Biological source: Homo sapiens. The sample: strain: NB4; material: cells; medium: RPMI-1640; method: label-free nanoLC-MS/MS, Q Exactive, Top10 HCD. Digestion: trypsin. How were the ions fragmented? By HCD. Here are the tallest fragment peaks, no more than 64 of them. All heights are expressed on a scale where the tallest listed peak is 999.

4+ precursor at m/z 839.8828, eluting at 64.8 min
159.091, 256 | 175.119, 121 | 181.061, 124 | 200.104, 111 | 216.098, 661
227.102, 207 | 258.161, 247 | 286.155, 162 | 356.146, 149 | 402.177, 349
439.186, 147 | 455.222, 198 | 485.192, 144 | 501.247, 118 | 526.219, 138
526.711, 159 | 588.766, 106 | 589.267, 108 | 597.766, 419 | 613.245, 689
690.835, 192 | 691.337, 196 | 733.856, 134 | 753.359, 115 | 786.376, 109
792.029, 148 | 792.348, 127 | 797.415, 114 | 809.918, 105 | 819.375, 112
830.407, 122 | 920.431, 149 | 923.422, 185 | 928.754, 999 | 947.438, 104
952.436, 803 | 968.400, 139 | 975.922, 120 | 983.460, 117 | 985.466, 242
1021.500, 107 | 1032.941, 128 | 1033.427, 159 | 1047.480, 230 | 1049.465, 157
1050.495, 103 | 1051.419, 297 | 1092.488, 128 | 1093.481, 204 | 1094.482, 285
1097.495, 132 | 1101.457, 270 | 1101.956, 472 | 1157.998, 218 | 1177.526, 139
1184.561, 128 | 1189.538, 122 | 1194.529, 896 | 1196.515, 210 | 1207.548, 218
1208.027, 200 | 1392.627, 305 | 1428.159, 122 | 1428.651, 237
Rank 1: SQWVAPSSVVLHDEGQ(deam)NEEDVEKEEETER (40%); alternatively SQWVAPSSVVLHDEGQN(deam)EEDVEKEEETER (40%); alternatively SQWVAPSSVVLHDEGQNEEDVEKEEETER selected as M+1 (5%)
From protein: Exosome complex exonuclease RRP44 (DIS3, Q9Y2L1)
Location: 300-328
Taxon: Homo sapiens
Precursor neutral mass: 3355.502 Da
Peak identities for the first candidate:
- y1, 175.119
- y6, 792.348
- y7, 920.431
- y8, 1049.465
- y11, 1392.627
- y16++, 975.922
- y17++, 1033.427
- y18++, 1101.956
- y20++, 1208.027
- y25++, 1428.651
- b2, 216.098
- b3, 402.177
- b4, 501.247
- b19++, 1047.480
- y2-H2O, 286.155
- imm. W, 159.091